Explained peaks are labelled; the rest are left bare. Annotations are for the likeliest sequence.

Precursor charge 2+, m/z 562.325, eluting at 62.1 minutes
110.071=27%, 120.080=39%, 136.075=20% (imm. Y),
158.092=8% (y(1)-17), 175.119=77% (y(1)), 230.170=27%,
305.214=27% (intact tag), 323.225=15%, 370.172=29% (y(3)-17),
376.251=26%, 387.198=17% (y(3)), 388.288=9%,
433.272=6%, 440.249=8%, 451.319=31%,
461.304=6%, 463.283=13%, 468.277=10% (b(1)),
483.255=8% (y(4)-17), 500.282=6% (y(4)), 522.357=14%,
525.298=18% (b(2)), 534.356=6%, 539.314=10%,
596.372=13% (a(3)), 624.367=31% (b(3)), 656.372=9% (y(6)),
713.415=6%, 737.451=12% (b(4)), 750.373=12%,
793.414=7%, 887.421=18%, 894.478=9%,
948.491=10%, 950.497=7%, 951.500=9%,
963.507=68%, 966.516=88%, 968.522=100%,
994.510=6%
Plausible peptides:
#1 [+304.2071]-YGVLPDR - very strong
Formula: C45[13C]7H83N11[15N]2O14
Monoisotopic mass: 1122.6358 Da
Matched intensity: 33%
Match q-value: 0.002
From protein: Immunoglobulin-binding protein 1 (Igbp1, Q61249)
Position in protein: 278-284
Observed mass: 1122.635 Da

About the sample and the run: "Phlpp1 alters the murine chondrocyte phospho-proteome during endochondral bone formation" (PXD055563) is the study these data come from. Sample origin: Mus musculus. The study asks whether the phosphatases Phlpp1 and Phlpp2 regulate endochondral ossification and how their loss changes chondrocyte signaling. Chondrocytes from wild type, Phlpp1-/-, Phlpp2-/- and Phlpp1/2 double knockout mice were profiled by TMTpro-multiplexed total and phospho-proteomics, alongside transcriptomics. Conditions of this sample: material: chondrocytes; extract: total protein (unenriched); fraction: 03. The proteins underwent trypsin digestion. Instrument: Orbitrap Fusion Lumos.